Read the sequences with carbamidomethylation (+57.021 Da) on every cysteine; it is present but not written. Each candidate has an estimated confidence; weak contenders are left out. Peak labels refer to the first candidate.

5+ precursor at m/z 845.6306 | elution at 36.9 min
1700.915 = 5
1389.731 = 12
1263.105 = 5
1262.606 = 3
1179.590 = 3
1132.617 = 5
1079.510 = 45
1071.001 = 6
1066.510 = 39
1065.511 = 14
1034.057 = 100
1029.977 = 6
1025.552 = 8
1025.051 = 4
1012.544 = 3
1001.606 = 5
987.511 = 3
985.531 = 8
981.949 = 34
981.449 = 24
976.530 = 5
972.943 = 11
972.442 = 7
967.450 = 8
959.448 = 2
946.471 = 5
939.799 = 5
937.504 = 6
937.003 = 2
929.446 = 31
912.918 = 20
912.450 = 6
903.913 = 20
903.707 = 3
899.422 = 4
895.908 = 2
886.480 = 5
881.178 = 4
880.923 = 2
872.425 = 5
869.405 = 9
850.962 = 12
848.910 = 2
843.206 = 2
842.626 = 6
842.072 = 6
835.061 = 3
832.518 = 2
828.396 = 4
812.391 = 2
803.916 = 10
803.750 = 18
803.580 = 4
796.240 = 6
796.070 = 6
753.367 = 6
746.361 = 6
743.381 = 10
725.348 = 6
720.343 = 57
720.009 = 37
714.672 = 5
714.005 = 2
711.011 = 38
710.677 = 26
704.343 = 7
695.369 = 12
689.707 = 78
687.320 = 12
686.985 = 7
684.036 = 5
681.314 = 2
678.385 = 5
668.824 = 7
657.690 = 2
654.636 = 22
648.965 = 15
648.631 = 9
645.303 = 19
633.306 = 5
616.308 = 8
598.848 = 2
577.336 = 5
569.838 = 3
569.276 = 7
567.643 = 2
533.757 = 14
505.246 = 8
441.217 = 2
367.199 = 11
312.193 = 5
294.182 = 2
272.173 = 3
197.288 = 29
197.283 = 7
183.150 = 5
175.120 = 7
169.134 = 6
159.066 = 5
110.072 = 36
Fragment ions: 175.120 [y1 +R] | 272.173 [y2 +P] | 743.381 [y7] | 872.425 [y8 +E] | 929.446 [y9 +G] | 1066.510 [y10 +H] | 533.757 [y10²⁺] | 1179.590 [y11 +L] | 1389.731 [y13 +PL] | 695.369 [y13²⁺] | 1700.915 [y16 +PLT] | 850.962 [y16²⁺] | 567.643 [y16³⁺] | 886.480 [y17²⁺ +A] | 937.003 [y18²⁺ +T] | 985.531 [y19²⁺ +P] | 1034.057 [y20²⁺ +P] | 689.707 [y20³⁺] | 616.308 [b5] | 753.367 [b6 +H] | 441.217 [b7²⁺ +Q] | 505.246 [b8²⁺ +Q] | 569.276 [b9²⁺ +Q] | 633.306 [b10²⁺ +Q] | 668.824 [b11²⁺ +A] | 704.343 [b12²⁺ +A] | 869.405 [b16²⁺] | 912.918 [b17²⁺ +S] | 981.449 [b18²⁺ +H] | 654.636 [b18³⁺] | 1029.977 [b19²⁺ +P] | 686.985 [b19³⁺] | 1079.510 [b20²⁺ +V] | 720.009 [b20³⁺] | 1262.606 [b24²⁺] | 842.072 [b24³⁺] | 976.530 [y19-H2O²⁺] | 1025.051 [y20-H2O²⁺] | 1025.552 [y20-NH3²⁺] | 903.913 [b17-H2O²⁺] | 972.442 [b18-H2O²⁺] | 972.943 [b18-NH3²⁺] | 1071.001 [b20-NH3²⁺] | 294.182 [internal-PVP] | 312.193 [internal-PLT] | 367.199 [internal-PPTA] | 577.336 [internal-PPTAPL] | 110.072 [imm. H] | 687.320 [b19³⁺ 13C] | 720.343 [b20³⁺ 13C] | 981.949 [b18²⁺ 13C] | 1263.105 [b24²⁺ 13C]
Best candidate: HRGQHHQQQQAAGGSESHPVPPTAPLTPLLHGEGASQQPR
ID confidence: firm, 99%
Calculated mass: 4223.0870 Da
Error: +7.0 ppm
Bond coverage: 25 of 39
Protein match: 7SK snRNA methylphosphate capping enzyme (MEPCE, Q7L2J0)
Precursor neutral mass: 4223.117 Da
Order not fixed by the main ion series: H1-H5, G13-E16, P25-T27, P28-L29, G34-Q38

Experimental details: Organism: Homo sapiens. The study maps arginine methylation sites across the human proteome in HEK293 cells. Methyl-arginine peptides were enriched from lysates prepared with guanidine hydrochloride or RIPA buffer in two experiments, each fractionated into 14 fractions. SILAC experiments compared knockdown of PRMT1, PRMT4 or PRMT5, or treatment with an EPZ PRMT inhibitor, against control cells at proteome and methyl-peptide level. The sample: strain: HEK293; material: cells; fraction: 14. Digestion: trypsin. Ion dissociation was performed by HCD.